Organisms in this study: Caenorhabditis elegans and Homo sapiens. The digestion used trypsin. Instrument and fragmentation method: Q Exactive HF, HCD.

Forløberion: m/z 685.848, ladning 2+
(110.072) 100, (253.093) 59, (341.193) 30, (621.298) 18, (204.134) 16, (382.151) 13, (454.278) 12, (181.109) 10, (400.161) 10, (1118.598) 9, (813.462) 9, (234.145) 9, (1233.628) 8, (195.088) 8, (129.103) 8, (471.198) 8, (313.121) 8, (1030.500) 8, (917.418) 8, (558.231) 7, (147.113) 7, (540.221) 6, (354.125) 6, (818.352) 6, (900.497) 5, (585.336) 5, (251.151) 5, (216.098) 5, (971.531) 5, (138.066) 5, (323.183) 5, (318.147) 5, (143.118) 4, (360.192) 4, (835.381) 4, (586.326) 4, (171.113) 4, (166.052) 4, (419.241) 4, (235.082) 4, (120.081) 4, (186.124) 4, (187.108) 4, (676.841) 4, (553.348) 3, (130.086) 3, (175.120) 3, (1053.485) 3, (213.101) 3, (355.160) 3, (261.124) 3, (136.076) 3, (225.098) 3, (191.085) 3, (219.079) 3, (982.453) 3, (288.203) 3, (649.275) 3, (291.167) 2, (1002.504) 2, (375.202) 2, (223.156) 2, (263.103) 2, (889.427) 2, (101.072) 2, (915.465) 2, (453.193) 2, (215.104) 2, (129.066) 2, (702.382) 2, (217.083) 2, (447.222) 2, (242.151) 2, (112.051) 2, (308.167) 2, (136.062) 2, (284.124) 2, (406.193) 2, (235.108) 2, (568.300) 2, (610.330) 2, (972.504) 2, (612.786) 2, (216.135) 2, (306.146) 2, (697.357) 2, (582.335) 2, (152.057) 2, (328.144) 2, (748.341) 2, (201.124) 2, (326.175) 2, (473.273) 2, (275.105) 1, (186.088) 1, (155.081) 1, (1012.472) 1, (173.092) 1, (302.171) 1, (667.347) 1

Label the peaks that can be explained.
{"y1 +K": 147.113, "y2 +G": 204.134, "y3 +H": 341.193, "y4 +L": 454.278, "y5 +V": 553.348, "y7 +PY": 813.462, "y8 +S": 900.497, "y9 +A": 971.531, "y10 +F": 1118.598, "y11 +D": 1233.628, "b2 +HD": 253.093, "b3 +F": 400.161, "b4 +A": 471.198, "b5 +S": 558.231, "b6(2+) +P": 328.144, "b7 +Y": 818.352, "b8 +V": 917.418, "b9 +L": 1030.500, "y1-H2O": 129.103, "y1-NH3": 130.086, "y2-H2O": 186.124, "y2-NH3": 187.108, "y3-H2O": 323.183, "b2-H2O": 235.082, "b3-H2O": 382.151, "b4-H2O": 453.193, "b5-H2O": 540.221, "a2": 225.098, "a8": 889.427, "a9": 1002.504, "prec-H2O(2+)": 676.841, "int HG": 195.088, "int LH-CO": 223.156, "int DF-CO": 235.108, "int LH": 251.151, "int PY": 261.124, "int DF": 263.103, "int FAS": 306.146, "int PYV": 360.192, "int SPYV": 447.222, "int PYVL": 473.273, "imm. H": 110.072, "imm. F": 120.081, "imm. Y": 136.076}

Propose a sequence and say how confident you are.
HDFASPYVLHGK
Confidence: confident

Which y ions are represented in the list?
y1, y2, y3, y4, y5, y7, y8, y9, y10 and y11.

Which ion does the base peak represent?
The peak at m/z 110.072 is assigned to imm. H, which represents the immonium ion of histidine.